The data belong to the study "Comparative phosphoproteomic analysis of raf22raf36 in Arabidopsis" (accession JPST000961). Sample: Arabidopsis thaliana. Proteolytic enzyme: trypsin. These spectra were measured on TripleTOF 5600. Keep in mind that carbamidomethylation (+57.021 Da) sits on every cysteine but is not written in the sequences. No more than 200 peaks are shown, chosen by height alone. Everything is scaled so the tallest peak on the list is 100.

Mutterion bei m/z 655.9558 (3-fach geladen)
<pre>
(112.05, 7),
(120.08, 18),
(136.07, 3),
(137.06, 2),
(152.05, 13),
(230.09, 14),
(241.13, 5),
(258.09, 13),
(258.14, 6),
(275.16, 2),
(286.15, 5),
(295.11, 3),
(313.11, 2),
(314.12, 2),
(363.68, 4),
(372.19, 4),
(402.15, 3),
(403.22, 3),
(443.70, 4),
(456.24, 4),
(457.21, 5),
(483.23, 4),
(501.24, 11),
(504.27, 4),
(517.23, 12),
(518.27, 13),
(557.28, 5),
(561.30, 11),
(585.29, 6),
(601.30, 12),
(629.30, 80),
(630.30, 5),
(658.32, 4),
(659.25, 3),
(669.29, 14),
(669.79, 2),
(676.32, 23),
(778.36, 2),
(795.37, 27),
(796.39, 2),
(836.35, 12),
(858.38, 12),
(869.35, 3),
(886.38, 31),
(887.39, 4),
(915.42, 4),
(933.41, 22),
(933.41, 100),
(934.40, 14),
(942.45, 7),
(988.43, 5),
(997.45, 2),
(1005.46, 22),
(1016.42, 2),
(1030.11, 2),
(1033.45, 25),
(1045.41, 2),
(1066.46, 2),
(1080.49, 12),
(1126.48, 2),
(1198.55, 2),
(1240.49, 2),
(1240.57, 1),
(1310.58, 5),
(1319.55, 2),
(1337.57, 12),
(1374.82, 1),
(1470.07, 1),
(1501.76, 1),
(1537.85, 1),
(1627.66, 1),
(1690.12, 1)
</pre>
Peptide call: RENTQPCFPCN[Deamidated]GTGAQK
Confidence in the match: confident
Formula: C79H124N26O29S2
Precursor error: -0.7 ppm
Intensity explained: 54%
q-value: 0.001
Neutral mass: 1964.846 Da
Peak labels: 629.30 (b(5)), 886.38 (b(7)), 1033.45 (b(8)), 676.32 (y(7)), 933.41 (y(9)), 120.08 (F immonium), 934.40 (y(9) isotope), 669.29 (y(12)^2+), 836.35 (y(8)), 858.38 (a(7)), 1337.57 (y(12)), 1080.49 (y(10)), 517.23 (b(8)^2+), 561.30 (y(6)), 501.24 (b(4)), 258.14 (y(2)-NH3), 286.15 (b(2)), 630.30 (b(5) isotope), 363.68 (b(6)^2+), 372.19 (a(3)), 443.70 (b(7)^2+), 483.23 (b(4)-H2O), 504.27 (y(5)), 658.32 (y(7)-H2O), 887.39 (b(7) isotope), 403.22 (y(4)), 869.35 (b(7)-NH3), 669.79 (y(12)^2+ isotope), 1240.49 (y(11)), 1016.42 (b(8)-NH3), 1319.55 (y(12)-H2O)